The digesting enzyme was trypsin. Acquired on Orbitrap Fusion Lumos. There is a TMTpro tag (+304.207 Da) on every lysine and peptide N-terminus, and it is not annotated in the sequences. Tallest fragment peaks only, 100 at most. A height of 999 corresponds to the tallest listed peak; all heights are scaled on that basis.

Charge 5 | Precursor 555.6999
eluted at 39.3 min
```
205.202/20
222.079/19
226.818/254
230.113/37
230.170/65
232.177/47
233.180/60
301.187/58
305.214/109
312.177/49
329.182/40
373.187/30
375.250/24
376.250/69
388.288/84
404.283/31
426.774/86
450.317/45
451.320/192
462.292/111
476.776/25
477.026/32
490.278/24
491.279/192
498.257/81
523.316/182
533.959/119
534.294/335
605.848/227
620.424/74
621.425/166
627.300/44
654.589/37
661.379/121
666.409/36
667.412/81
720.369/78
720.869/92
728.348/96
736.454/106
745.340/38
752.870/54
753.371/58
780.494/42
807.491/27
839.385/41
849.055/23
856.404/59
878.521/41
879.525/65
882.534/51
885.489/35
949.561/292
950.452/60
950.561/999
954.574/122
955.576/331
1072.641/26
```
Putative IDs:
1. DKATGEM[+15.9949]KEQTEWHR | 90%
Calculated mass: 2773.4639 Da | Precursor error: -0.3 ppm | Matched intensity: 15% | Bond coverage: 8 of 14
Labelled peaks: intact tag (305.214) | y2 (312.177) | b2++ (426.774) | b3++ (462.292) | y3 (498.257) | b6++ (605.848) | y4 (627.300) | y5 (728.348) | y6-NH3 (839.385) | y6 (856.404)